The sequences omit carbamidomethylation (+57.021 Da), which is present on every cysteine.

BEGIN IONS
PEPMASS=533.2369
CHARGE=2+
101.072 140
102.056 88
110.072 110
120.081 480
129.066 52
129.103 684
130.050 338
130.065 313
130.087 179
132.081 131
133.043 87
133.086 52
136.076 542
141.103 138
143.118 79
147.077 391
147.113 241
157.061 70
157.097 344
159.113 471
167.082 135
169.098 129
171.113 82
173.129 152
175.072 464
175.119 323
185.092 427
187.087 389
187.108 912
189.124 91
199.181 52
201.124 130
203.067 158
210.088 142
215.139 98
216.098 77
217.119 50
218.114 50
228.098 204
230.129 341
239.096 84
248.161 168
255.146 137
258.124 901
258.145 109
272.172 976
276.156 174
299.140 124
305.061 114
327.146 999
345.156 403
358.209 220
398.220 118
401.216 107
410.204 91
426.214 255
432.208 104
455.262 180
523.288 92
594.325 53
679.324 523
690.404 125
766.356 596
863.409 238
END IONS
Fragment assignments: y1 +R = 175.119 | y2 +P = 272.172 | y3 +E = 401.216 | y5 +FM = 679.324 | y6 +S = 766.356 | y7 +P = 863.409 | y7++ = 432.208 | b2 +DS = 203.067 | y2-NH3 = 255.146 | a2 = 175.072 | immonium E = 102.056 | immonium F = 120.081
Possible peptides:
  DSPSFMEPR, 99%
Share of listed intensity explained: 26%; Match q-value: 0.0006

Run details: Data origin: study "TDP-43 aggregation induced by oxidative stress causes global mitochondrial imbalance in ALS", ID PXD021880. The sample was sourced from Mus musculus. Peptides were produced with trypsin as the protease. Data were collected on Q Exactive HF. These are deconvoluted peaks, so an ion of higher charge, the precursor included, can appear at its 1+ m/z.